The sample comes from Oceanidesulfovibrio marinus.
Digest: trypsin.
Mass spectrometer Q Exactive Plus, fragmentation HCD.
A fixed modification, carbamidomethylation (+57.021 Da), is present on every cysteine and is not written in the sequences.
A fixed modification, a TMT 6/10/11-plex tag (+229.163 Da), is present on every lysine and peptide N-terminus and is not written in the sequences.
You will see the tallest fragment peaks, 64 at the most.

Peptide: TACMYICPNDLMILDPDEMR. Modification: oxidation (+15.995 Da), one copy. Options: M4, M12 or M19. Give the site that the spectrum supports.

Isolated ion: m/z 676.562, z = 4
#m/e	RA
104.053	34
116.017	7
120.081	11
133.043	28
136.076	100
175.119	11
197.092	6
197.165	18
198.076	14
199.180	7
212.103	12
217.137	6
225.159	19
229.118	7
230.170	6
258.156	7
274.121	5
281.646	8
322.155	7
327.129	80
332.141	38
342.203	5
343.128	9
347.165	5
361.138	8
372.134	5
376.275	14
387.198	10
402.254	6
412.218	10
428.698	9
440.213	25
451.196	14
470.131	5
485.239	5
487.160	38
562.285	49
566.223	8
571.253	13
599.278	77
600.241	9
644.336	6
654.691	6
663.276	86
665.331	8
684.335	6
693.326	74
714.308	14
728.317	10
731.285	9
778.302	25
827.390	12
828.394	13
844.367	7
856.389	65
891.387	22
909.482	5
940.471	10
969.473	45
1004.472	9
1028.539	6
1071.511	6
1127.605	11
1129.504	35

TACMYICPNDLMILDPDEM[Oxidation]R, with M19 as the site. y5++ at 332.141, y5 at 663.276 and y6 at 778.302: consistent with M19, not with M12. Take y5 at 663.276, b4 at 693.326 and b5 at 856.389: this evidence fits M19 and not M4.

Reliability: 0.99
Peak assignments: 104.053 immonium M, 133.043 immonium C(cam), 136.076 immonium Y, 175.119 y1, 212.103 internal PN, 229.118 internal DL, 230.170 whole tag, 258.156 y2-CH4SO, 274.121 internal IC, 322.155 y2, 327.129 internal PND, 332.141 y5++, 342.203 internal ILD, 372.134 internal CPN, 387.198 y3-CH4SO, 402.254 b2, 440.213 internal PNDL, 451.196 y3, 487.160 internal CPND, 562.285 b3, 566.223 y4, 571.253 internal PNDLM, 599.278 y5-CH4SO, 663.276 y5, 665.331 a4, 684.335 internal PNDLMI, 693.326 b4, 714.308 y6-CH4SO, 778.302 y6, 827.390 y7-CH4SO, 828.394 a5, 856.389 b5, 891.387 y7, 940.471 y8-CH4SO, 969.473 b6, 1004.472 y8, 1071.511 y9-CH4SO, 1129.504 b7